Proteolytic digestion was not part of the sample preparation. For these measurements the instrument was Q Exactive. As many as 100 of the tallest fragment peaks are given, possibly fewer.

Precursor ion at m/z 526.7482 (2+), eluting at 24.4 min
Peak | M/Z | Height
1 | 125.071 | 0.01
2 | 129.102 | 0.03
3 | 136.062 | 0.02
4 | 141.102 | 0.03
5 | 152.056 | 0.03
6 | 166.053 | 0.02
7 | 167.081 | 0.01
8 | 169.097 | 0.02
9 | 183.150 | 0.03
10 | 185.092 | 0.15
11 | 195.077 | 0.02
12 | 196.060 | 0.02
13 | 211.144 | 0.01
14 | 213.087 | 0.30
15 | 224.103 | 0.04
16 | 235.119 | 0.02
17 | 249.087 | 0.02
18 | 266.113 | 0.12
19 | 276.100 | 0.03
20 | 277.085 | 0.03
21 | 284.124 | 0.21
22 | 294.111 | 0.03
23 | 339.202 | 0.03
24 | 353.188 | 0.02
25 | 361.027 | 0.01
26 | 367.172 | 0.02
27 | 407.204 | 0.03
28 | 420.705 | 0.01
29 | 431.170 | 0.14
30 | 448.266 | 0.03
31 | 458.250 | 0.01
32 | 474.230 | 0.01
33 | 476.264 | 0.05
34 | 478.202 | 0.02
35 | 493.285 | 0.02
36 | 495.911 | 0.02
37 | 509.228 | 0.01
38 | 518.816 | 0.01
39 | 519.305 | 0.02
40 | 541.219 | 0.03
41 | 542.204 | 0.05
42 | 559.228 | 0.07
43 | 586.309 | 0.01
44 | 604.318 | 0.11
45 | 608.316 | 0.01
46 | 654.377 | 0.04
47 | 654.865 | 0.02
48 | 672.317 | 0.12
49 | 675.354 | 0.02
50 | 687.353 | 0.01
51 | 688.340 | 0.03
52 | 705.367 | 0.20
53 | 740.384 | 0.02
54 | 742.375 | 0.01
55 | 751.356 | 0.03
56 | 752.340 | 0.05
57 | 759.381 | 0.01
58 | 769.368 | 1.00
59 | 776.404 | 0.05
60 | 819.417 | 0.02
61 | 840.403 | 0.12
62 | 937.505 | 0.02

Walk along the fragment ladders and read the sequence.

Precursor record: m/z 526.7482 | charge 2+ | neutral mass 1051.482 Da.

Take water plus a proton (19.018) as the start and read the y series from the C-terminus:
y1 166.053: +147.035 = M(+15.99)
y2 294.111: +128.058 = Q
y3 431.170: +137.059 = H
y4 559.228: +128.058 = Q
y5 672.317: +113.089 = L/I
y6 769.368: +97.051 = P
y7 840.403: +71.035 = A
MH+ minus the last y ion: 212.09 = a gap that may be D + P (this step gives no order)

b ions, from the N-terminus, starting at a proton (1.007):
b2 213.087: +212.080 = a gap that may be D + P (this step gives no order)
b3 284.124: +71.037 = A
b ion 759.381: +475.257 = an unresolved gap
Whole peptide (MH+, less water) minus the last b ion: 275.10 = a gap that may be M(+15.99) + Q (this step gives no order)

Partial sequence: {212.080}APLQHQM[Oxidation]. Each L may be isoleucine.

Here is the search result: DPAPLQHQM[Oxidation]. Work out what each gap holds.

Gap 212.080 -> DP (212.080)
Whole peptide: calculated 1051.476 Da, measured 1051.482.

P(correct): 0.99
Ions assigned: 769.368: y6, 213.087: b2, 284.124: b3, 705.367: y6-CH4SO, 185.092: a2, 431.170: y3, 840.403: y7, 266.113: b3-H2O, 672.317: y5, 604.318: internal-PLQHQ, 559.228: y4, 752.340: y6-NH3, 476.264: internal-PLQH, 542.204: y4-NH3, 776.404: y7-CH4SO, 141.102: internal-PA-CO, 294.111: y2, 339.202: internal-PLQ, 277.085: y2-NH3, 541.219: y4-H2O, 183.150: internal-PL-CO, 276.100: y2-H2O, 169.097: internal-PA, 195.077: b2-H2O, 166.053: y1, 367.172: y3-CH4SO, 211.144: internal-PL, 420.705: y7^2+, 759.381: b7, 608.316: y5-CH4SO